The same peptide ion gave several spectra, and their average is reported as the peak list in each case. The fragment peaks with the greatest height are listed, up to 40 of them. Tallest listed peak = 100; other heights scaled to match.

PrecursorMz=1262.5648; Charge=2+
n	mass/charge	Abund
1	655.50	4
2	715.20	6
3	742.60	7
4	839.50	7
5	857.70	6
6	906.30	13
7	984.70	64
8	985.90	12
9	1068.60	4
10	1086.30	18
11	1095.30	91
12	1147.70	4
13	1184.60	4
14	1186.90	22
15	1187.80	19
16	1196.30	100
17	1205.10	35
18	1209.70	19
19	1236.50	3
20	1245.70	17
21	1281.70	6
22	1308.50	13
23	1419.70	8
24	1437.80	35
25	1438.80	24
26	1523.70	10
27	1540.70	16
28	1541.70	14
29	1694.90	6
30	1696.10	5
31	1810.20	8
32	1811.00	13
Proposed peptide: RFHTLSGGKPQVEGAEDYTDSDD
Estimated confidence: 99%
Modified residues: none; Formula: C106H158N30O42; Share of listed intensity explained: 75%; From protein: Macrodomain Ori protein (maoP, P0ADN2); Species: Escherichia coli
Peak assignments: 1196.30 [b22++] | 1095.30 [b20++] | 984.70 [b9] | 1437.80 [b13] | 1438.80 [b13 13C] | 1209.70 [b11] | 1086.30 [b20-H2O++] | 1540.70 [y14] | 1541.70 [y14 13C] | 1308.50 [b12] | 1523.70 [y14-NH3] | 1810.20 [b17] | 1419.70 [b13-H2O] | 839.50 [b8-NH3] | 742.60 [b6] | 1694.90 [b16] | 715.20 [y6] | 1696.10 [b16 13C] | 655.50 [b5] | 1184.60 [y22++]

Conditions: This one is from Escherichia coli. Tandem mass spectra were obtained by CID. Fragment tolerance: 0.5 m/z.